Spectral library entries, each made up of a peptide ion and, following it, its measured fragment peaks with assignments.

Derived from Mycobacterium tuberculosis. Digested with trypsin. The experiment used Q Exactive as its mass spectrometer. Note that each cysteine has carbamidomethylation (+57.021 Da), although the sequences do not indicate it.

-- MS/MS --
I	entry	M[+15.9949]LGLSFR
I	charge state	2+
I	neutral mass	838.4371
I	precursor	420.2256
        Mass    rel. int.          ion
      626.39          999
      579.32          812           y5
      185.17          782
      175.12          525           y1
      233.13          523           a2
      169.13          480
      214.50          466
      401.29          321
      529.35          294
      692.40          270           y6
      110.07          262
      226.12          253
      702.39          245
      120.08          212   F immonium
      158.09          194       y1-NH3
      409.22          190           y3
      322.19          164           y2
      136.08          150
      197.13          144     b2-CH4SO
      213.16          127
      272.17          120
      327.39          117
      130.07          116
      151.46          113
      571.35          105
      139.37          103
      197.26           95
      173.13           94
Chance of being right: 0.99